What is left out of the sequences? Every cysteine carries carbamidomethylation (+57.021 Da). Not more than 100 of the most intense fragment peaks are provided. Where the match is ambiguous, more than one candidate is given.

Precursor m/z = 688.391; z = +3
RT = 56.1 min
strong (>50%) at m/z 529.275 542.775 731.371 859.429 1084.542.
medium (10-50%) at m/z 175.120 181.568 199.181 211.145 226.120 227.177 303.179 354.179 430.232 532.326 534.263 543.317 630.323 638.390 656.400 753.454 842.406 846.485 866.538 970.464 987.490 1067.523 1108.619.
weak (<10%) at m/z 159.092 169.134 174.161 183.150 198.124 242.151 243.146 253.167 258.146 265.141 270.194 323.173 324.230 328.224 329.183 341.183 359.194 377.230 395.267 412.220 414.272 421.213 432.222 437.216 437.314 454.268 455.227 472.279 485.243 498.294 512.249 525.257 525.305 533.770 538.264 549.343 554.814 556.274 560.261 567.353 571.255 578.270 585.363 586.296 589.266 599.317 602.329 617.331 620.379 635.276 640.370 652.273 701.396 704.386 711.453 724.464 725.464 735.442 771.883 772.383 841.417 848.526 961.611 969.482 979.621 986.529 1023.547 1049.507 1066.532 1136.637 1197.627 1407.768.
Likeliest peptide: IITSK(ac)APLLPQQTTPEQR
Certainty: 99%
Modified residues: acetylation on K5; Chemical formula: C91H155N25O29; Calculated mass: 2062.1423 Da; Share of listed intensity explained: 77%; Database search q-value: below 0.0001; Residues the ladder does not order: S4-K5
Fragment annotation:
175.12 y1
183.15 internal-PL-CO
198.12 internal-PQ-CO
199.18 a2
211.15 internal-PL
226.12 internal-PQ
227.18 b2
242.15 internal-K(ac)A
258.15 internal-SK(ac)
265.14 y4^2
303.18 y2
324.23 internal-PLL
328.22 b3
329.18 internal-SK(ac)A
341.18 internal-TSK(ac)-H2O
354.18 internal-PQQ
359.19 internal-TSK(ac)
377.23 b7^2
395.27 internal-APLL
421.21 y7-H2O^2
430.23 internal-TSK(ac)A
432.22 y3
455.23 internal-PQQT
472.28 internal-ITSK(ac)
485.24 y8-H2O^2
512.25 y4-NH3
529.28 y4
533.77 y9-H2O^2
534.26 y9-NH3^2
542.78 y9^2
549.34 internal-PLLPQ
556.27 internal-PQQTT
567.35 b5-H2O
585.36 b5
599.32 y10^2
630.32 y5
638.39 b6-H2O
656.40 b6
704.39 y12^2
725.46 a7
731.37 y6
735.44 b7-H2O
753.45 b7
841.42 y7-H2O
842.41 y7-NH3
848.53 b8-H2O
859.43 y7
866.54 b8
961.61 b9-H2O
969.48 y8-H2O
970.46 y8-NH3
979.62 b9
987.49 y8
1066.53 y9-H2O
1067.52 y9-NH3
1084.54 y9
1197.63 y10
1407.77 y12

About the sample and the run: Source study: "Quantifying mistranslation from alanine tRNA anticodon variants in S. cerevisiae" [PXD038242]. Biological source: Saccharomyces cerevisiae. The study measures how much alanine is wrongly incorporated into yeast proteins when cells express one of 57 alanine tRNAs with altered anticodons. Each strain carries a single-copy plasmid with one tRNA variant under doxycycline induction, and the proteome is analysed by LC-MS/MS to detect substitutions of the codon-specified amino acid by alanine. Sample details: material: cells; medium: medium lacking leucine and uracil. The digestion used trypsin. Tandem mass spectra were obtained on Orbitrap Eclipse by means of HCD fragmentation.